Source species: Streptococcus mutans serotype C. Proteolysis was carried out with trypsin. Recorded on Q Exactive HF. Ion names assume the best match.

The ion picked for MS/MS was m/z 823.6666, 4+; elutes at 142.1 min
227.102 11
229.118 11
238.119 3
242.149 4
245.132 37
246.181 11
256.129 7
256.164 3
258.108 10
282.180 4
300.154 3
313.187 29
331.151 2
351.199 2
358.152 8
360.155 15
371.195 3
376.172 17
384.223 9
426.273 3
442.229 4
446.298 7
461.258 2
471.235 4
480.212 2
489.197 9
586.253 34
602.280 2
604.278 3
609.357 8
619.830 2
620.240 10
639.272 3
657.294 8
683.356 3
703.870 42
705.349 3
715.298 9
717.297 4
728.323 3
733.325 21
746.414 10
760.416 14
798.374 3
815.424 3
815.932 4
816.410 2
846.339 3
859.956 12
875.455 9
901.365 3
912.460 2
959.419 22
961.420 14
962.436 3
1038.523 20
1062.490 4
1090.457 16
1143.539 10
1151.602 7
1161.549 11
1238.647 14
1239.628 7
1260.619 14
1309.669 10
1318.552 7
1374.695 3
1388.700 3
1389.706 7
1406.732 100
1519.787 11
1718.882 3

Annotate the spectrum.
y2 +VK 246.181, y4 +TV 446.298, y5 +Y 609.357, y6 +H 746.414, y7 +E 875.455, y8 +Y 1038.523, y9 +L 1151.602, y10 +S 1238.647, y10++ 619.830, y11 +A 1309.669, y12 +P 1406.732, y12++ 703.870, y13 +L 1519.787, y13++ 760.416, y15 +AQ 1718.882, y15++ 859.956, b2 +IM 245.132, b3 +M 376.172, b5 +ID 604.278, b6 +E 733.325, b8 +PE 959.419, b9 +M 1090.457, b11 +LD 1318.552, y12-H2O 1388.700, y12-NH3 1389.706, y14-H2O++ 815.424, y14-NH3++ 815.932, internal EP 227.102, internal ID 229.118, internal PAS-H2O 238.119, internal QL 242.149, internal PAS 256.129, internal AAI 256.164, internal DAA 258.108, internal LPA 282.180, internal LDA 300.154, internal IAQ 313.187, internal MID 360.155, internal AIAQ 384.223, internal IAQL 426.273, internal MIDE 489.197, internal PEMLD 586.253, internal PEMLDA 657.294

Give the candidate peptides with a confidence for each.
#1 IMMIDEPEMLDAAIAQLPASLYEHYTVVK [almost certain]

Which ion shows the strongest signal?
The peak at m/z 1406.732 is assigned to y12, which represents the last 12 residues (PASLYEHYTVVK), charge 1+.

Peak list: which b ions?
b2, b3, b5, b6, b8, b9 and b11.

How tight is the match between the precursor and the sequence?
Calc. m/z 823.6642, error +2.9 ppm.